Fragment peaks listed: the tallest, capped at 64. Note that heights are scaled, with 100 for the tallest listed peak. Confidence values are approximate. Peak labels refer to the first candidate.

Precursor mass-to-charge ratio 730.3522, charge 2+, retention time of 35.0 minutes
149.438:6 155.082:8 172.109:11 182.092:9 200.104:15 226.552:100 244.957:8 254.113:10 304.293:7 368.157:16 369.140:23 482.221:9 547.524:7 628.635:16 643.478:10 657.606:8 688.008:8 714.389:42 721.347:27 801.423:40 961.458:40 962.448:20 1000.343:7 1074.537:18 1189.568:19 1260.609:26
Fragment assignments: 714.389 (y6) | 801.423 (y7 +S) | 961.458 (y8 +C[Carbamidomethyl]) | 1074.537 (y9 +L) | 1189.568 (y10 +D) | 1260.609 (y11 +A) | 200.104 (b2 +QA) | 182.092 (b2-H2O) | 254.113 (b3-NH3) | 368.157 (b4-H2O) | 369.140 (b4-NH3) | 482.221 (b5-NH3) | 172.109 (a2) | 721.347 (precursor-H2O 2+)
Ranking: {"QAADLC[Carbamidomethyl]SPSLNQR": "99%"}
Theoretical neutral mass: 1458.6885 Da; Precursor mass error: +0.9 ppm; Intensity explained: 60%; From protein: Transcriptional regulator with HTH domain and aminotransferase domain (Ferpe_0343, H9UAE1); Position in protein: 272-284; Measured neutral mass: 1458.690 Da; Stretches of unproven order: Q1-A2, P8-R13

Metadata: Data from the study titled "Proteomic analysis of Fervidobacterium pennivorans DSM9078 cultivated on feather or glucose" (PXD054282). The sample derives from Fervidobacterium pennivorans DSM 9078. Conditions of this sample: strain: DSM 9078; genome: CP003260. The proteins had been digested by trypsin. Instrument: Orbitrap Exploris 480.